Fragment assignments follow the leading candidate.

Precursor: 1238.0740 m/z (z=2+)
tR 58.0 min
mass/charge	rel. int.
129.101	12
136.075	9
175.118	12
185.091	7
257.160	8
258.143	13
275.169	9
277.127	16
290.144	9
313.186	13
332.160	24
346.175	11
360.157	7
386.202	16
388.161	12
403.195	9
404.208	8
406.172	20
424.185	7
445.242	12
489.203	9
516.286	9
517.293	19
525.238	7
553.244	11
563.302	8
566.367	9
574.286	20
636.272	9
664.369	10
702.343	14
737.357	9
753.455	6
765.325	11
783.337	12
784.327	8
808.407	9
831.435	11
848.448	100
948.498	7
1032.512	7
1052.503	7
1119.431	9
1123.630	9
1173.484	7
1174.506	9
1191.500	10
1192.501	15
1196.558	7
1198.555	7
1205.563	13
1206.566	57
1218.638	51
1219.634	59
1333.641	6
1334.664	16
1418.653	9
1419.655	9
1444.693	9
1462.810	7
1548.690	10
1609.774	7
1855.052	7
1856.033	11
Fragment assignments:
mz,ion
386.202,b3
175.118,y1
783.337,y6
765.325,y6-H2O
136.075,imm. Y
636.272,y5-H2O
257.160,b2
Top hit: KQEELM[Oxidation]QQYLKEQESYDNR
Match probability: 90%
Mods: oxidation on M6
Calculated mass: 2474.1384 Da
Mass error: -2.0 ppm
Share of listed intensity explained: 9%
Bonds covered: 4 of 18
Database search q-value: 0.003
Source protein: Corepressor interacting with RBPJ 1 (Cir1, Q9DA19)
Protein's organism: Mus musculus
Observed mass: 2474.133 Da

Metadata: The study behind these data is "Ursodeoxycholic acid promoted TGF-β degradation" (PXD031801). The sample comes from Mus musculus. Digested with trypsin. Instrument used: Orbitrap Fusion Lumos. Fragmentation used: HCD.